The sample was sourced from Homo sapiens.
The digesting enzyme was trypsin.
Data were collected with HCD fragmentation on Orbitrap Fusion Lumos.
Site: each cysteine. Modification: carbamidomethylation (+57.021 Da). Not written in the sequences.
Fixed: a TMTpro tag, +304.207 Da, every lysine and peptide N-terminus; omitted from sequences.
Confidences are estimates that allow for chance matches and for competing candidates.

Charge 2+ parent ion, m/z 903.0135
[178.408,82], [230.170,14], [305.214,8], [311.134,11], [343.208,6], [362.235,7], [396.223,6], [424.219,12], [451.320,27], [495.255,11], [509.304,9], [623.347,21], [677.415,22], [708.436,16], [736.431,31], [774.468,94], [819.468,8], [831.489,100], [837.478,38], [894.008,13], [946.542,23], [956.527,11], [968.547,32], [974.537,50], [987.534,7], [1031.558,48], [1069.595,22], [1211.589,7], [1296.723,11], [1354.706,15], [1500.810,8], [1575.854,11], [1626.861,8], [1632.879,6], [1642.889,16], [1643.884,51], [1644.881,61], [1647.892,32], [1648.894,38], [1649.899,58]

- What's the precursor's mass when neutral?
  M = (m/z − 1.00728) × 2 = 1804.012 Da.

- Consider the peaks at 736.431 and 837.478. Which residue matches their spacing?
  For a gap of 101.047, the match is threonine (T), with residue mass 101.048.

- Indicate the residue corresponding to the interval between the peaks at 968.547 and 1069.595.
  A residue mass of 101.048, that of threonine (T), matches the observed gap of 101.048.

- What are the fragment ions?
  451.32 y1, 677.42 y3, 774.47 y4, 831.49 y5, 968.55 y6, 1069.60 y7, 1296.72 y10, 362.24 b1, 509.30 b2, 623.35 b4, 736.43 b5, 837.48 b6, 974.54 b7, 1031.56 b8, 1354.71 b11, 819.47 b6-18, 956.53 b7-18, 708.44 a5, 946.54 a7, 894.01 precursor-18(2+), 305.21 cleaved tag

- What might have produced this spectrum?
  GFGGITHGPPEK, probability 99%